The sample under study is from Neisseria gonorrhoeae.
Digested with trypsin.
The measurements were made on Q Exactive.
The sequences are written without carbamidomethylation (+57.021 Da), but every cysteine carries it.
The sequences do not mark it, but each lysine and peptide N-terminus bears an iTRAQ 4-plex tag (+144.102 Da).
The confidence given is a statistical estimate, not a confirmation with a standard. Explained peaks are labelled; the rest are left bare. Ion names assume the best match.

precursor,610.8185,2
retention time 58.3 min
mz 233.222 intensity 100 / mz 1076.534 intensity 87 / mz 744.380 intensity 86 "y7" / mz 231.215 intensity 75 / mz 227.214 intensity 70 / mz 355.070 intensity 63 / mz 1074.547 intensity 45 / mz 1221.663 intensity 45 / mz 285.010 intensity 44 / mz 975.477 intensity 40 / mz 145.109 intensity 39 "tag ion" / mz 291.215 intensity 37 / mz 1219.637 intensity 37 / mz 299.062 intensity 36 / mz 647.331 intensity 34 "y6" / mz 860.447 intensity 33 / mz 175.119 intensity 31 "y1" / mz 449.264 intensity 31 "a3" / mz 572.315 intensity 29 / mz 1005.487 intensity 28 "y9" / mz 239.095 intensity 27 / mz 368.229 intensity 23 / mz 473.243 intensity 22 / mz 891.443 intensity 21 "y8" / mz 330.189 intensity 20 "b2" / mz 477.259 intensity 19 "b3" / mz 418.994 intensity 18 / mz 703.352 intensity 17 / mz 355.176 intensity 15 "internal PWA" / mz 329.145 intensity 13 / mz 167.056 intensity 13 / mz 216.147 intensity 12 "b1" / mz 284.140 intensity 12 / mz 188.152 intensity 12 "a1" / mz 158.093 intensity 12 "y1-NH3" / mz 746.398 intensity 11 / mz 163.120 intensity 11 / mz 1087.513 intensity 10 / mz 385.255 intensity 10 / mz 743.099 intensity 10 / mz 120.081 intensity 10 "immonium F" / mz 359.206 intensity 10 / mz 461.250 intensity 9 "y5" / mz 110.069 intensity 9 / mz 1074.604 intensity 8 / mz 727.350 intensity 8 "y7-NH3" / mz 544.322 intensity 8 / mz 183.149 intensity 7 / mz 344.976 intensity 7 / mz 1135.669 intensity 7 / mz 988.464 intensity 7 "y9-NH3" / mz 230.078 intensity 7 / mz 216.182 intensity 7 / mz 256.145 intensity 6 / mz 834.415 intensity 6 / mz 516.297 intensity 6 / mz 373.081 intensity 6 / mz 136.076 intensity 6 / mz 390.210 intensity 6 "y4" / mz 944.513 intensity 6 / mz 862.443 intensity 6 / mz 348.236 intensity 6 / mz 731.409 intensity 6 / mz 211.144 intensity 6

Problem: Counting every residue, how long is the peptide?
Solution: 10 residues.

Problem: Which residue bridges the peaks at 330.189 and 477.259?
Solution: The gap comes to 147.070. The residue that fits is phenylalanine (F), residue mass 147.068.

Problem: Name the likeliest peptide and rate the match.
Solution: {"ANFPWAASGR": 0.99}

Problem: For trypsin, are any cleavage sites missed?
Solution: Zero.

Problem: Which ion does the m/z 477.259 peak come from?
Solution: m/z 477.259 is due to b3, that is, the first 3 residues (ANF), charge 1+.